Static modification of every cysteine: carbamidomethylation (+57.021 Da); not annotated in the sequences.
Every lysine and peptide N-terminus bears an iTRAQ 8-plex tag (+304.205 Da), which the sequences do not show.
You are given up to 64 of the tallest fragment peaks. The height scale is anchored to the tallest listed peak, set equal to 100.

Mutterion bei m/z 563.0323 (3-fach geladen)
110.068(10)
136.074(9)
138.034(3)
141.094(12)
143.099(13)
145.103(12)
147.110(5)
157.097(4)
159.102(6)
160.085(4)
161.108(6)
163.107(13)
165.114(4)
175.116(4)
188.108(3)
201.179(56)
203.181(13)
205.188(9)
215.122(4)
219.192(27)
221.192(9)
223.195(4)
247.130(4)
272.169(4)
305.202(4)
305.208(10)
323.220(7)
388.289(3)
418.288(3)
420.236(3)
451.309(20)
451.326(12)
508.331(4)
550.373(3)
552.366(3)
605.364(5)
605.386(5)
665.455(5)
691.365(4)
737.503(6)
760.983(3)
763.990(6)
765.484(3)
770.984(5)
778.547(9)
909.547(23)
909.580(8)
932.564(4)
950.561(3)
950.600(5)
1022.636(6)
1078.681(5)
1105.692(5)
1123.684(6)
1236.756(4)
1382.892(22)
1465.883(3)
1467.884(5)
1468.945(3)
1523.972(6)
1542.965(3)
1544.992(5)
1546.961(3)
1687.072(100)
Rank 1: KGDLTLK, 0.90
Calculated monoisotopic mass: 1686.0808 Da; Share of listed intensity explained: 34%; Backbone bonds with an ion: 5 of 6; Residues whose order the peaks leave open: G2-D3
Fragment matches: 305.208 is cleaved tag | 451.326 is y1 | 665.455 is y3 | 737.503 is b1 | 778.547 is y4 | 909.547 is b3 | 932.564 is y6-H2O | 950.600 is y6 | 1022.636 is b4 | 1105.692 is b5-H2O | 1123.684 is b5 | 1236.756 is b6 | 1687.072 is precursor

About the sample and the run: Biological source: Arachis hypogaea. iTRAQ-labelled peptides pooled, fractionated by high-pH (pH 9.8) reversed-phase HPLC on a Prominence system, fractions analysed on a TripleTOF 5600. Experimental condition: run type: fraction series; material: shell; extract: high-pH reversed-phase peptide fraction; itraq channels: mixed treatment conditions. Proteins were digested with trypsin. Instrument: TripleTOF 5600.